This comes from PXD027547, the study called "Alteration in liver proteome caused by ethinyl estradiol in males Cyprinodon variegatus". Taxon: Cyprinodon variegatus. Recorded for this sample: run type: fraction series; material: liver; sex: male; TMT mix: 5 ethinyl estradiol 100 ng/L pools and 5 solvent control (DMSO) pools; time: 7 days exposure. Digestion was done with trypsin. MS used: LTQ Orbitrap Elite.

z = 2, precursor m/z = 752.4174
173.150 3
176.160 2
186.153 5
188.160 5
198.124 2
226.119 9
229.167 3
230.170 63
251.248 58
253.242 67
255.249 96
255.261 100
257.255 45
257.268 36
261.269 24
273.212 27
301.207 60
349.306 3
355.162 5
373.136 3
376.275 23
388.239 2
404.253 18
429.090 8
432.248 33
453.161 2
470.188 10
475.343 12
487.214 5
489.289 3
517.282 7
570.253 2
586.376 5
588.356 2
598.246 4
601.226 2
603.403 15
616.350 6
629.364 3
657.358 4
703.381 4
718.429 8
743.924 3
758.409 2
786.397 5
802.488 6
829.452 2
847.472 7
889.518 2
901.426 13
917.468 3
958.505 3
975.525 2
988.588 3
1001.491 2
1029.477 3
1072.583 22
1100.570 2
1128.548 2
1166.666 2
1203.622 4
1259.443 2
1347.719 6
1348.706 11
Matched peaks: 230.170 -> intact tag, 273.212 -> a1, 301.207 -> b1, 355.162 -> int. PQE, 373.136 -> int. QED, 376.275 -> y1, 404.253 -> a2, 432.248 -> b2, 470.188 -> int. PQED, 475.343 -> y2, 586.376 -> y3-NH3, 598.246 -> int. PQEDQ, 603.403 -> y3, 629.364 -> a4, 657.358 -> b4, 718.429 -> y4, 758.409 -> a5, 786.397 -> b5, 847.472 -> y5, 901.426 -> b6, 958.505 -> y6-NH3, 975.525 -> y6, 1001.491 -> a7, 1029.477 -> b7, 1072.583 -> y7, 1128.548 -> b8, 1203.622 -> y8
Proposed peptide: [TMT6plex]-AMPQEDQVK[TMT6plex]
Confidence in the match: 0.99
Molecular formula: C59[13C]8H112N14[15N]2O20S
Precursor error: +2.3 ppm
Share of listed intensity explained: 40%
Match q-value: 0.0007
From protein: Bile salt export pump (A0A3Q2GFL9)
Protein's organism: Cyprinodon variegatus
Precursor neutral mass: 1502.820 Da